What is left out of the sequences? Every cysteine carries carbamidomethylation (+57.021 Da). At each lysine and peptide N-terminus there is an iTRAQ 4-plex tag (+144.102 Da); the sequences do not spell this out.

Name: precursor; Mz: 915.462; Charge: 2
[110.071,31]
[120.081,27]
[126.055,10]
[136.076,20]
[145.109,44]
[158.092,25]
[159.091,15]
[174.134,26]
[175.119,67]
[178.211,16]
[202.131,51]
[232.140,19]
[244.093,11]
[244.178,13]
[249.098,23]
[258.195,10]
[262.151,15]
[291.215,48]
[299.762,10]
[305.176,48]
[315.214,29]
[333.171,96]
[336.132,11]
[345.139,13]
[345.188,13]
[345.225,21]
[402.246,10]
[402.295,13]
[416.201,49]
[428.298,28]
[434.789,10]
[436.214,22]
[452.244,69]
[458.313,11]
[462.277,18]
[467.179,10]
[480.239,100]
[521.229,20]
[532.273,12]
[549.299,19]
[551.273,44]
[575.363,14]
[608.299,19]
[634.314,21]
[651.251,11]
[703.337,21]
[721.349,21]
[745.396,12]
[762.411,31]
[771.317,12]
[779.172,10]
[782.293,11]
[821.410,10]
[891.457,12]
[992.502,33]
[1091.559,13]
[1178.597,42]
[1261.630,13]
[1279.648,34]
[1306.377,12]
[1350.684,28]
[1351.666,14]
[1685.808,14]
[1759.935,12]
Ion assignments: y(1) +R = 175.119, y(2) +S = 262.151, y(4) +SS = 436.214, y(5) +L = 549.299, y(7) +NV = 762.411, y(8) +E = 891.457, y(9) +T = 992.502, y(10) +V = 1091.559, y(11) +S = 1178.597, y(12) +T = 1279.648, y(13) +A = 1350.684, b(1) +G = 202.131, b(2) +M = 333.171, b(3) +F = 480.239, b(4) +A = 551.273, y(1)-17 = 158.092, y(5)-17 = 532.273, y(12)-18 = 1261.630, b(5)-18 = 634.314, b(6)-18 = 721.349, a(1) = 174.134, a(2) = 305.176, a(3) = 452.244, int. EN = 244.093, int. TEN = 345.139, immonium F = 120.081, whole tag = 145.109
Interpretation: GMFATSVTENVLSSSR
Chance of being right: 0.99
PTMs: only the fixed ones; Chemical formula: C74[13C]3H128N21[15N]O27S; Bond coverage: 13 of 15; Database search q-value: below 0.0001; Observed mass: 1828.909 Da; Residues whose order the peaks leave open: N10-V11

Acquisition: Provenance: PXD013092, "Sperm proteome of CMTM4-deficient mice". Organism of origin: Mus musculus. The sample: material: sperm; itraq mix: Cmtm4 knockout and wild type. Protein digestion was performed with trypsin. Instrument used: Q Exactive.